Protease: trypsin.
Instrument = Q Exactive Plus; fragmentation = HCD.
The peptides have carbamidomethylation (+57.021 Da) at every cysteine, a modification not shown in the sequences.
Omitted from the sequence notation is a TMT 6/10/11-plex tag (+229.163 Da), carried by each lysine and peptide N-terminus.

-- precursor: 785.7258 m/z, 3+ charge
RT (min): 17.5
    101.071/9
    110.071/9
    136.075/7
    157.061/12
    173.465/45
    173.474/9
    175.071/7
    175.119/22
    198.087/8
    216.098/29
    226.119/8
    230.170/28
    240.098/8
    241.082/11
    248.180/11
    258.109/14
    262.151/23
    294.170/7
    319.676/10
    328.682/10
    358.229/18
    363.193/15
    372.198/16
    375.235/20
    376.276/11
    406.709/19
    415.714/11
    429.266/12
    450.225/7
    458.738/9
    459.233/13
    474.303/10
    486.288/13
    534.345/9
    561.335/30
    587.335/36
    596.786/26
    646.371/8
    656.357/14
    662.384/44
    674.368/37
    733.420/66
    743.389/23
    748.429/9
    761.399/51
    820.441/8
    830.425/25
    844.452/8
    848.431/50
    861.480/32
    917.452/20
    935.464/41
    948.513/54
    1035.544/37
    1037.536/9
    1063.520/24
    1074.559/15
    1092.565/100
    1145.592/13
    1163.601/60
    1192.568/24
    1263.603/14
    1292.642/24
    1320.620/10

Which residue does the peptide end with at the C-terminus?
Arginine, i.e. R.

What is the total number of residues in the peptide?
Peptide length = 22 residues.

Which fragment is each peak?
101.071 [immonium Q]; 157.061 [internal SS-H2O]; 175.071 [internal SS]; 175.119 [y1+]; 198.087 [internal SQ-H2O]; 216.098 [internal SQ]; 230.170 [intact tag]; 240.098 [internal QE-H2O]; 258.109 [internal QE]; 262.151 [y2+]; 358.229 [b1+]; 375.235 [y3+]; 429.266 [b2+]; 474.303 [y4+]; 486.288 [b3+]; 561.335 [y5+]; 587.335 [b4+]; 646.371 [a5+]; 656.357 [b5-H2O+]; 662.384 [y6+]; 674.368 [b5+]; 733.420 [y7+]; 743.389 [b6-H2O+]; 761.399 [b6+]; 820.441 [a7+]; 830.425 [b7-H2O+]; 844.452 [y8-NH3+]; 848.431 [b7+]; 861.480 [y8+]; 917.452 [b8-H2O+]; 935.464 [b8+]; 948.513 [y9+]; 1035.544 [y10+]; 1063.520 [b9+]; 1074.559 [y11-H2O+]; 1092.565 [y11+]; 1145.592 [y12-H2O+]; 1163.601 [y12+]; 1192.568 [b10+]; 1263.603 [b11+]; 1292.642 [y13+]; 1320.620 [b12+]

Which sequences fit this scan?
QAGTSSSSQEAGSSQATSVLSR
Est. probability: 99%

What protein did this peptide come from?
BSD domain-containing protein (CTHT_0041350, G0SA84, Chaetomium thermophilum), residues 149 to 170.

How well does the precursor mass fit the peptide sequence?
m/z (calc) = 785.7244; error = +1.8 ppm.